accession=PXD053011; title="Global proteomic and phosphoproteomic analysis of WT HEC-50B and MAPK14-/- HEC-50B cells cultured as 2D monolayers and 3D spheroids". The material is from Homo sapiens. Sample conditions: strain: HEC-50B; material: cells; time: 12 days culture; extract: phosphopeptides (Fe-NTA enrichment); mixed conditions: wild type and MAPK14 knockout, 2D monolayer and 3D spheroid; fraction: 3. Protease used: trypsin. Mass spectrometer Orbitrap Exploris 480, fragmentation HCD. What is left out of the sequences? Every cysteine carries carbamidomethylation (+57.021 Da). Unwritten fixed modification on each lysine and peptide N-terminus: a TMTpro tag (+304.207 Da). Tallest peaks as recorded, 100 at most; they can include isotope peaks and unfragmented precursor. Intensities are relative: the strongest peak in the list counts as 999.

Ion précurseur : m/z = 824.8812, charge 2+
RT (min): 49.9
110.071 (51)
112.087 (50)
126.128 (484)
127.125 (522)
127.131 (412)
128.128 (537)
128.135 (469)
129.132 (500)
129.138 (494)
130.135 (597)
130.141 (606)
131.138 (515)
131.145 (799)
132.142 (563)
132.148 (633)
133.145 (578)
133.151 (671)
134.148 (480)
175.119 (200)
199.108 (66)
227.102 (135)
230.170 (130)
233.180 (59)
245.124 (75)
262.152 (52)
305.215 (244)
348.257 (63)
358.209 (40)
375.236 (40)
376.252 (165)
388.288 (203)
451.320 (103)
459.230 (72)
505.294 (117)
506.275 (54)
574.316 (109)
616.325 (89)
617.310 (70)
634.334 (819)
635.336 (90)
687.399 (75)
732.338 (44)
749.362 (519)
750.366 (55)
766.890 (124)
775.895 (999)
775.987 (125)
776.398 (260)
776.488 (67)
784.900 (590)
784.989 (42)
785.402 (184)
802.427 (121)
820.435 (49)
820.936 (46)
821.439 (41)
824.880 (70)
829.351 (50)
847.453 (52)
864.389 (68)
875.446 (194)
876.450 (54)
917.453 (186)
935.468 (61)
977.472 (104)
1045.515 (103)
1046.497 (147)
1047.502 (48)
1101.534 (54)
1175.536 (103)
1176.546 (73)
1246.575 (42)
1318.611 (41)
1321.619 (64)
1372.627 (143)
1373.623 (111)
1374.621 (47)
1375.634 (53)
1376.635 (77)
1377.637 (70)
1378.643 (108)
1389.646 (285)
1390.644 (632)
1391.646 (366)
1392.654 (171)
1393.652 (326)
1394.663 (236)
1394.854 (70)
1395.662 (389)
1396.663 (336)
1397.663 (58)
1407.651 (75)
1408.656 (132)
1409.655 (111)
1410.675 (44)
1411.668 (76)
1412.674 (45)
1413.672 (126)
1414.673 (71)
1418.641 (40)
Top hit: AES(+79.97)LDDQMLSR
Probability: 99%
PTMs: phosphorylation on S3
Calculated mass: 1647.7500 Da
Precursor error: -1.3 ppm
Bonds covered: 10 of 10
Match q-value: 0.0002
From protein: FYVE, RhoGEF and PH domain-containing protein 6 (FGD6, Q6ZV73)
Taxon: Homo sapiens
Order not shown by the fragments: none
Ions assigned:
y1 175.119
y2 262.152
y3 375.236
y4 506.275
y5 634.334
y6 749.362
y7 864.389
y8 977.472
b1 376.252
b2 505.294
y2-NH3 245.124
y3-NH3 358.209
y5-H2O 616.325
y5-NH3 617.310
y6-NH3 732.338
y9-H3PO4 1046.497
y10-H3PO4 1175.536
b3-H3PO4 574.316
b4-H3PO4 687.399
b5-H3PO4 802.427
b6-H3PO4 917.453
b7-H3PO4 1045.515
a1 348.257
prec-H3PO4++ 775.895
prec++ 824.880
imm R-NH3 112.087
cleaved tag 305.215
reporter ion 126.128
reporter ion 127.125
reporter ion 127.131
reporter ion 128.128
reporter ion 128.135
reporter ion 129.132
reporter ion 129.138
reporter ion 130.135
reporter ion 130.141
reporter ion 131.138
reporter ion 131.145
reporter ion 132.142
reporter ion 132.148
reporter ion 133.145
reporter ion 133.151
reporter ion 134.148
y5 isotope 635.336
y6 isotope 750.366
prec-H3PO4++ isotope 776.398
y9-H3PO4 isotope 1047.502
y10-H3PO4 isotope 1176.546